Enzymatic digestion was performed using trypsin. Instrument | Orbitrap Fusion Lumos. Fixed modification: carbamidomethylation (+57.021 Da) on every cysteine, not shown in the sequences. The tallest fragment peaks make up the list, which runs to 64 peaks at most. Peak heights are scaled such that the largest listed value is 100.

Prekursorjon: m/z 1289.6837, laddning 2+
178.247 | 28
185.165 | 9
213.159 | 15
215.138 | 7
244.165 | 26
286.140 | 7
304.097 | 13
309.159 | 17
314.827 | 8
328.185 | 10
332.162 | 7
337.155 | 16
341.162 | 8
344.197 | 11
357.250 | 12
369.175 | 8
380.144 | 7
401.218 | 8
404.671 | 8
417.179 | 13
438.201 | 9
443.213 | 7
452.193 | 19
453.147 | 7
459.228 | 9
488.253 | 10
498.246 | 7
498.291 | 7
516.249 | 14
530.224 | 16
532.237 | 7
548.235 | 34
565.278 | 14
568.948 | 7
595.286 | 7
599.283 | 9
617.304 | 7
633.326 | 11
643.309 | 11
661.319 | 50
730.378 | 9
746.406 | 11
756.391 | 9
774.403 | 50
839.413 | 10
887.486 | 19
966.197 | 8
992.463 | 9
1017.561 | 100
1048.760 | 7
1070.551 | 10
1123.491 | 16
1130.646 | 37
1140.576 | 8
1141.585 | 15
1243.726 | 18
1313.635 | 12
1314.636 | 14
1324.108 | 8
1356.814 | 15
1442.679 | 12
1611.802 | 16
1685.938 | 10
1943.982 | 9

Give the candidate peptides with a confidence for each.
IVMDGLTYDDVLLIPAYSEILPK
P(correct): 0.98

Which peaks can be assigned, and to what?
mz,ion
185.17,a2
213.16,b2
244.17,y2
286.14,internal-DGL
304.10,internal-MDG
328.19,internal-DVL
332.16,internal-PAY
344.20,b3
357.25,y3
380.14,internal-TYD
417.18,internal-MDGL
443.21,internal-DDVL
459.23,b4
488.25,a5
498.25,b5-18
516.25,b5
548.24,internal-PAYSE
661.32,internal-PAYSEI
730.38,b7
1017.56,y9
1123.49,b10
1130.65,y10
1243.73,y11
1356.81,y12
1685.94,y15

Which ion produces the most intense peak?
The peak at m/z 1017.561 comes from y9, that is, the last 9 residues (PAYSEILPK), charge 1+.

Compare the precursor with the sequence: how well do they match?
By calculation the m/z is 1289.6899, which means an error of -4.8 ppm.